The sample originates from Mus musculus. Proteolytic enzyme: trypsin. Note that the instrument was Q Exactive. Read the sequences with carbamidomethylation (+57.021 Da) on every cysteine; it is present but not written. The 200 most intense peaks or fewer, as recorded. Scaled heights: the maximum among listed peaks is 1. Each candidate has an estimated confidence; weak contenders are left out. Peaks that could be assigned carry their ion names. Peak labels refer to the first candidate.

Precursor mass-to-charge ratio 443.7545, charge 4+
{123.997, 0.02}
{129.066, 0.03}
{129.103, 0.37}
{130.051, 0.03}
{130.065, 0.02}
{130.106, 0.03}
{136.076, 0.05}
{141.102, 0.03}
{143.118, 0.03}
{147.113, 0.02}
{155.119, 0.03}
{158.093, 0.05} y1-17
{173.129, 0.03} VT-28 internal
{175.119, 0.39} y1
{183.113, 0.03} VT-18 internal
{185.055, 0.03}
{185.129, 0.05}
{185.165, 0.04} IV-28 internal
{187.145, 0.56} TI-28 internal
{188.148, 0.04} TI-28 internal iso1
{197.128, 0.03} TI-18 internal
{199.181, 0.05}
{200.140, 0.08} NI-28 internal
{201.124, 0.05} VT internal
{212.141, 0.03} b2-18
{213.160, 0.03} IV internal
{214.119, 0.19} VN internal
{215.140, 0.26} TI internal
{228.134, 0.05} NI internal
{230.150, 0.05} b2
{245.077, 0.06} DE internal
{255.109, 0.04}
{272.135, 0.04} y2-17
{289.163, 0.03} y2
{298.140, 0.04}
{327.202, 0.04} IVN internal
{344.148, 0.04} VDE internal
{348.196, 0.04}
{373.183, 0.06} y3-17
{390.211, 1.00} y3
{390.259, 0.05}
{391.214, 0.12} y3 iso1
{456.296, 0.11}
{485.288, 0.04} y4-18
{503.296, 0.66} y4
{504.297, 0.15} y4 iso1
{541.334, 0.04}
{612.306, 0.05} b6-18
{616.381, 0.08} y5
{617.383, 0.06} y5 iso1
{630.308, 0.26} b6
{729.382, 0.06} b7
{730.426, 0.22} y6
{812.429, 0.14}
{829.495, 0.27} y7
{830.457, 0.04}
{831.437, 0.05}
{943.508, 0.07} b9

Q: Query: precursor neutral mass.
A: The expression (m/z − 1.00728) × 4 evaluates to 1770.989 Da.

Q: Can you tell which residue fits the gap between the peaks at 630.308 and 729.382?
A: Spacing 99.074 -> valine (V), residue mass 99.068.

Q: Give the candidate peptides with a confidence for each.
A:
  TKGVDEVTIVNILTNR [99%]

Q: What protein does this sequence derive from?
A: Annexin A2 (Anxa2, P07356), residues 48 to 63.